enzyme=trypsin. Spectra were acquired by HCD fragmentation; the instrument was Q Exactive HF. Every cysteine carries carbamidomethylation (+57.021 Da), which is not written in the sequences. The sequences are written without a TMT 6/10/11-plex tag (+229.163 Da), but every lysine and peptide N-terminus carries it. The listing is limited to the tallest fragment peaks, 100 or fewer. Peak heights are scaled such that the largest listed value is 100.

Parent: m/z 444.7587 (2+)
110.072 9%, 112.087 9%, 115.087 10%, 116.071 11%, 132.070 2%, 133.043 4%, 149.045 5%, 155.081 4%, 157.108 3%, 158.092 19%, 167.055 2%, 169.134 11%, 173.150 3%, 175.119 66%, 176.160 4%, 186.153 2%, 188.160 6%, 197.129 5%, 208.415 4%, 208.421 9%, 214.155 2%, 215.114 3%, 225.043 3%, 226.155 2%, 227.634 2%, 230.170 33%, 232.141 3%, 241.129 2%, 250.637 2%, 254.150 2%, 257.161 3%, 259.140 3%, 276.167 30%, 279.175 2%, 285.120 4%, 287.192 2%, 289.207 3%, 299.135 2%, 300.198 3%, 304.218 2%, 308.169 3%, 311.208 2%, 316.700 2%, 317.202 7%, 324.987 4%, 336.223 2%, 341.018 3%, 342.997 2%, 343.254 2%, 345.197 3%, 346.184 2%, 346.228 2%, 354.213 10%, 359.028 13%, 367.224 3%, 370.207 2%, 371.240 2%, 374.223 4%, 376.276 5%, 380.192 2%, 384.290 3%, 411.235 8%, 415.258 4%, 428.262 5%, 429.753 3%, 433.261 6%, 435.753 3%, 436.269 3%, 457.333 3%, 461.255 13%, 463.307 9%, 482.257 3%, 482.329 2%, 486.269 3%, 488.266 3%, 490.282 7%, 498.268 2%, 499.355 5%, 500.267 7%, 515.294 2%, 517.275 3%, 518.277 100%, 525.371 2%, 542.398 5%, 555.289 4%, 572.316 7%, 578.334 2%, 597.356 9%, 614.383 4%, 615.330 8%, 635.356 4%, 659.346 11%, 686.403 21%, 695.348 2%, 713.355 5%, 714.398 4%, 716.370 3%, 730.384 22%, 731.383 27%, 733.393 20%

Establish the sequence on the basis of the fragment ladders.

The precursor ion at m/z 444.7587 carries charge 2+, so its neutral mass is 887.503 Da.

The y-ion series, read from the C-terminus, with a start of 19.018 (water plus a proton):
y1 175.119: +156.101 = R
y3 371.240: +196.121 = a gap that fits P + V (order open)
y4 428.262: +57.022 = G
y5 515.294: +87.032 = S
y6 572.316: +57.022 = G
Mass difference, last y ion to MH+: 316.19 = S with the terminal +229.16

b ladder, starting at 1.007 for a proton, read from the N-terminus:
b1 317.202: +316.195 = S with the terminal +229.16
b2 374.223: +57.021 = G
b3 461.255: +87.032 = S
b4 518.277: +57.022 = G
b5 615.330: +97.053 = P
b6 714.398: +99.068 = V
Difference between MH+ less water and the last b ion: 156.10 = R

It matches SGSGPVR, which is 887.503 Da by calculation.

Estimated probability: 98%
Peak annotations:
| m/z | ion |
|---|---|
| 112.09 | R-NH3 immonium |
| 157.11 | y1-H2O |
| 158.09 | y1-NH3 |
| 175.12 | y1 |
| 230.17 | whole tag |
| 254.15 | internal GPV |
| 257.16 | y2-NH3 |
| 289.21 | a1 |
| 299.14 | internal GSGP |
| 317.20 | b1 |
| 346.23 | a2 |
| 354.21 | y3-NH3 |
| 371.24 | y3 |
| 374.22 | b2 |
| 411.24 | y4-NH3 |
| 428.26 | y4 |
| 433.26 | a3 |
| 435.75 | precursor-H2O++ |
| 461.26 | b3 |
| 490.28 | a4 |
| 498.27 | y5-NH3 |
| 500.27 | b4-H2O |
| 515.29 | y5 |
| 518.28 | b4 |
| 555.29 | y6-NH3 |
| 572.32 | y6 |
| 615.33 | b5 |
| 686.40 | a6 |
| 714.40 | b6 |